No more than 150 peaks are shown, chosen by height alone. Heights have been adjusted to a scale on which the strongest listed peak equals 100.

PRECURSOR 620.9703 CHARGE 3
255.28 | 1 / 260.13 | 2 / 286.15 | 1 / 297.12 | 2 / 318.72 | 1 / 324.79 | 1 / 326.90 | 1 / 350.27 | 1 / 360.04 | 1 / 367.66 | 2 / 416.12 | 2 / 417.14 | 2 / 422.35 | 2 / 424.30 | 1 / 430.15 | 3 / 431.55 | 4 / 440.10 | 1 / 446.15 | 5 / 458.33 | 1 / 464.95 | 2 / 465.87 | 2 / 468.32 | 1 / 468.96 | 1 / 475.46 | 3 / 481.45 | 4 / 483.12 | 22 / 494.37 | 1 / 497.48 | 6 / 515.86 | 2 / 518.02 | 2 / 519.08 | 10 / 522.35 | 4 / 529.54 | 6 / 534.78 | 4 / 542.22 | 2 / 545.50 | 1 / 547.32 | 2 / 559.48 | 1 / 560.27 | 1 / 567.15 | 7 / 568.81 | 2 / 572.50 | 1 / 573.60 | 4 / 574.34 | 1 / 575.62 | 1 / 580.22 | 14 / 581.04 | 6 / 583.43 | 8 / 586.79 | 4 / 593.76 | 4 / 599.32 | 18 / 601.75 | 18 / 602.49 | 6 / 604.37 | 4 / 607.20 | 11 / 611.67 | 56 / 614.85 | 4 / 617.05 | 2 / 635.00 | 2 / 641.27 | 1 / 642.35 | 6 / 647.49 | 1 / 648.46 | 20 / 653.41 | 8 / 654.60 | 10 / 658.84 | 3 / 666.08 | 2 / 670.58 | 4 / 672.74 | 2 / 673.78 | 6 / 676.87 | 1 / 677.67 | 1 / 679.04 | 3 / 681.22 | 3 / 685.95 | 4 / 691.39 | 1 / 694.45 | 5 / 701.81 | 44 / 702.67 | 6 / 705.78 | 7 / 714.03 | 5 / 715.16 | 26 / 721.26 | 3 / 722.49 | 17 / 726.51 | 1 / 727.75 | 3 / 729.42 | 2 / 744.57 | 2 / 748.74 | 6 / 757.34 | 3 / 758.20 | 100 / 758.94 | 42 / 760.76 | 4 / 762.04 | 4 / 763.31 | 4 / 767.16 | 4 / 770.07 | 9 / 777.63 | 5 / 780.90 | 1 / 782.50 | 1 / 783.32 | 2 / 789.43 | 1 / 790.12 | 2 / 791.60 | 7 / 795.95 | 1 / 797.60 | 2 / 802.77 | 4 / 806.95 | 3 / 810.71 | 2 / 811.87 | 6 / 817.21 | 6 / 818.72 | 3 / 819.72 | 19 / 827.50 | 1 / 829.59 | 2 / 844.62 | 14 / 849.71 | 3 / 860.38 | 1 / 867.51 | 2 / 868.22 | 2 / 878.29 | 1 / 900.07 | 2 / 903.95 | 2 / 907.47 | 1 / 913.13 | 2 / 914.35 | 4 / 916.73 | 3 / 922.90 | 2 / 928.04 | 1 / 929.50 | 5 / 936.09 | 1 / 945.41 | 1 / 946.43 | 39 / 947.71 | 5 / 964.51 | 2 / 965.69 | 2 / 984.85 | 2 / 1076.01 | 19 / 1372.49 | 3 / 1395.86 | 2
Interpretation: unassigned

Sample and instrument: Species: Nephila pilipes. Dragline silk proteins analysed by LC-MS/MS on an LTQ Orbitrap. Digestion was done with trypsin. The mass spectrometer was LTQ Orbitrap. Low-resolution MS/MS; allow 0.5 m/z on fragment masses.